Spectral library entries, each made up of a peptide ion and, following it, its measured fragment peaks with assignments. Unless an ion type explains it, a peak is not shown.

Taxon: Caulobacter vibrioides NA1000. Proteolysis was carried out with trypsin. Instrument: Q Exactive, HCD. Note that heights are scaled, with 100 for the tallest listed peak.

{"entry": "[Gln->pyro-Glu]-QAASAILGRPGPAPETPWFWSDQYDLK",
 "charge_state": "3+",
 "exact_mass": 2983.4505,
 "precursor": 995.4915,
 "mz": [226.117, 227.102, 254.113, 256.143, 260.196, 284.138, 323.134, 323.169, 328.152, 341.145, 394.171, 412.181, 431.208, 497.268, 525.264, 538.284, 638.344, 666.339, 742.852, 781.382, 784.865, 851.468, 868.401, 1054.492, 1067.491, 1067.991, 1173.634, 1174.054, 1201.552, 1230.601, 1287.136, 1399.715, 1484.675, 1500.781],
 "i": [6, 6, 7, 8, 19, 19, 47, 10, 6, 12, 100, 85, 8, 21, 54, 9, 10, 19, 7, 10, 12, 49, 45, 43, 11, 18, 54, 42, 33, 49, 9, 9, 40, 29],
 "label": ["a3", "internal PE", "b3", "internal PW-CO", "y2", "internal PW", "b4-H2O", "internal PGPA", "internal PET", "b4", "b5-H2O", "b5", "internal PWF", "a6", "b6", "y4", "b7", "y5", "y11++", "y6", "y12-NH3++", "b9", "y7", "y8", "y18++", "y18++ 13C", "b13", "y20++", "y9", "y21++", "y22++", "b15", "y11", "b16"]}
Estimated probability: 0.99

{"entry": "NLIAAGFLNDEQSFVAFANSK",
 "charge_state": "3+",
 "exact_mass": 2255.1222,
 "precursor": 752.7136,
 "mz": [200.139, 228.133, 234.144, 324.189, 341.217, 348.187, 419.224, 566.290, 637.323, 736.401, 883.469, 970.492, 1098.541],
 "i": [84, 65, 11, 14, 56, 19, 23, 55, 100, 52, 23, 63, 20],
 "label": ["a2", "b2", "y2", "b3-NH3", "b3", "y3", "y4", "y5", "y6", "y7", "y8", "y9", "y10"]}
Estimated probability: 0.99

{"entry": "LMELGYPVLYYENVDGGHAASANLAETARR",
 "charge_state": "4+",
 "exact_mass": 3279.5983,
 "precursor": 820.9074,
 "mz": [225.122, 243.133, 245.131, 249.159, 261.090, 277.154, 299.139, 300.154, 310.212, 318.144, 327.132, 334.175, 360.190, 374.173, 417.212, 431.194, 440.218, 459.263, 463.216, 473.277, 487.259, 494.589, 503.301, 544.277, 544.788, 545.288, 615.828, 636.336, 646.981, 679.347, 684.354, 689.336, 701.339, 707.345, 712.866, 741.381, 755.694, 793.387, 798.894, 848.427, 858.760, 905.451, 913.111, 913.446, 960.966, 961.468, 969.971, 1042.997, 1051.504, 1124.039, 1124.521, 1133.034, 1181.065, 1189.580, 1239.105, 1287.649],
 "i": [6, 11, 49, 7, 17, 9, 3, 12, 51, 9, 4, 10, 8, 62, 15, 8, 4, 3, 10, 19, 8, 3, 10, 8, 3, 4, 7, 10, 6, 14, 4, 3, 11, 16, 7, 91, 3, 15, 69, 25, 62, 43, 6, 14, 9, 13, 54, 4, 97, 4, 10, 100, 6, 63, 13, 42],
 "label": ["internal EL-H2O", "internal EL", "b2", "internal LY-CO", "internal ME", "internal LY", "internal YY-CO", "internal ELG", "internal PVL", "internal GYP", "internal YY", "internal LGY", "internal YPV", "b3", "internal GYPV", "internal MELG", "internal LYY", "a4", "internal ELGY", "internal YPVL", "b4", "y15+++", "y4", "b5", "y10++", "y10++ 13C", "y12++", "internal PVLYY", "y19+++", "a6", "y13++", "b6-H2O", "y20+++", "b6", "y14++", "y15++", "y21+++", "y22+++", "y16++", "y17++", "y24+++", "y18++", "y25+++", "y25+++ 13C", "y19-H2O++", "y19-NH3++", "y19++", "y20-NH3++", "y20++", "y21-H2O++", "y21-NH3++", "y21++", "y22-NH3++", "y22++", "y23++", "y24++"]}
Estimated probability: 0.99

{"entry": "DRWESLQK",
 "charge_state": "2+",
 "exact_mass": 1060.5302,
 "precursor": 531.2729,
 "mz": [84.045, 84.081, 86.097, 88.040, 101.071, 101.107, 102.055, 112.087, 129.102, 130.086, 147.112, 159.091, 255.108, 257.160, 258.144, 272.134, 275.170, 337.648, 458.214, 465.245, 473.757, 475.288, 522.269, 522.759, 559.261, 587.254, 646.288, 656.276, 674.287, 759.376, 769.360, 787.371, 790.410, 887.434, 915.430],
 "i": [33, 55, 96, 5, 46, 4, 9, 6, 100, 41, 68, 4, 11, 18, 35, 8, 13, 4, 3, 6, 23, 7, 4, 19, 4, 16, 3, 10, 31, 25, 3, 43, 5, 8, 28],
 "label": ["E-H2O immonium", "K-NH3 immonium", "L/I immonium", "a1", "Q immonium", "K immonium", "E immonium", "R-NH3 immonium", "y1-H2O", "y1-NH3", "y1", "W immonium", "b2-NH3", "y2-H2O", "y2-NH3", "b2", "y2", "b5++", "b3", "y7-NH3++", "y7++", "y4", "precursor-H2O++", "precursor-NH3++", "a4", "b4", "a5", "b5-H2O", "b5", "a6", "b6-H2O", "b6", "y6", "a7", "b7"]}
Estimated probability: 0.99

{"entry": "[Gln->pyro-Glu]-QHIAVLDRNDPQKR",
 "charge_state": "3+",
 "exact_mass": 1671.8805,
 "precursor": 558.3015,
 "mz": [158.093, 175.119, 221.104, 249.098, 251.151, 264.667, 322.187, 334.187, 362.183, 433.219, 457.253, 504.297, 506.256, 528.326, 532.287, 552.299, 571.307, 573.287, 620.841, 656.360, 712.903],
 "i": [2, 29, 33, 100, 2, 3, 43, 9, 27, 23, 8, 2, 5, 76, 7, 3, 23, 2, 21, 67, 35],
 "label": ["y1-NH3", "y1", "a2", "b2", "internal HI", "y4++", "internal HIA", "a3", "b3", "b4", "y7++", "a5", "y8-NH3++", "y4", "b5", "precursor-H2O+++", "y9++", "b10++", "y10++", "y11++", "y12++"]}
Estimated probability: 0.99